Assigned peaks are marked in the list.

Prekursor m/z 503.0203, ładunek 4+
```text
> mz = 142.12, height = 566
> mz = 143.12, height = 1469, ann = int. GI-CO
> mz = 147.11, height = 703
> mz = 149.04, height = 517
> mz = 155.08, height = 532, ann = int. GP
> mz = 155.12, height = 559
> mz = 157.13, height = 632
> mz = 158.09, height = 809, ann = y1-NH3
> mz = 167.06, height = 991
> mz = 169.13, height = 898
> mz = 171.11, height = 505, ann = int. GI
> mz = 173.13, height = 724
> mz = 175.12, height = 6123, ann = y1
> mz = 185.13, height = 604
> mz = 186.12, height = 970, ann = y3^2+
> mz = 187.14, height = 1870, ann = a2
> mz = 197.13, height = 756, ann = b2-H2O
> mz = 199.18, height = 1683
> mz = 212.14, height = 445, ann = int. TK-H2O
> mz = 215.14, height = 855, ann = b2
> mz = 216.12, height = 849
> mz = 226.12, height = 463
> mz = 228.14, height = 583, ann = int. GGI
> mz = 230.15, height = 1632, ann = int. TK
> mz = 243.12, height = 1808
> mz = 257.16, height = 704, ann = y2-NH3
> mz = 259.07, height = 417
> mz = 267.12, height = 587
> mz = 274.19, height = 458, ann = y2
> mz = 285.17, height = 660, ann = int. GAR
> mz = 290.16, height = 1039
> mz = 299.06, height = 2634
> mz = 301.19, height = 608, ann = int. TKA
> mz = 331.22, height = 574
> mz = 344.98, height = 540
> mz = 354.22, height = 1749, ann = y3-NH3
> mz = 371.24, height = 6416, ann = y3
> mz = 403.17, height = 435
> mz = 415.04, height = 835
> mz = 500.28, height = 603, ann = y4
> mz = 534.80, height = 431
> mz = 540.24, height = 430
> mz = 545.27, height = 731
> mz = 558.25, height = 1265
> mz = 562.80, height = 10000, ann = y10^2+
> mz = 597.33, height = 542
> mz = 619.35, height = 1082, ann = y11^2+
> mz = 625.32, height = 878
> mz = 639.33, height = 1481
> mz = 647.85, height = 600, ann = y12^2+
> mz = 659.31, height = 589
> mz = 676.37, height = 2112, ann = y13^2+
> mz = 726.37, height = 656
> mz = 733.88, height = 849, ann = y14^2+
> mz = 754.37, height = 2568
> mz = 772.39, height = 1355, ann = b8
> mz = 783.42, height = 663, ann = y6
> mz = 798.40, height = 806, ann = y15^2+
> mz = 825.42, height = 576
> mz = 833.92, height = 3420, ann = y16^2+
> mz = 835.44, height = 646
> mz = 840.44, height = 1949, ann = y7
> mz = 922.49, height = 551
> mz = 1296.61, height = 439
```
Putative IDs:
#1 ITKAEDGGIGARGPWEPVR	confident, 99%
Chemical formula: C88H141N27O27
Calculated mass: 2008.0490 Da
Precursor mass error: +1.5 ppm
Intensity explained: 63%
Bond coverage: 14 of 18
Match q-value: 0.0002
Residues whose order the peaks leave open: I1-T2, G10-R12, P14-W15

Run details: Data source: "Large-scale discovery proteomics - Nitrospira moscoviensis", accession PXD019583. organism=Nitrospira moscoviensis. Experimental condition: strain: M-1; genome: NZ_CP011801.1; material: cells; medium: NOB mineral salts medium with nitrite; setting: membrane bioreactor, steady state; extract: membrane protein fraction (DDM solubilised). The protease here was trypsin. Instrument for these spectra: Q Exactive.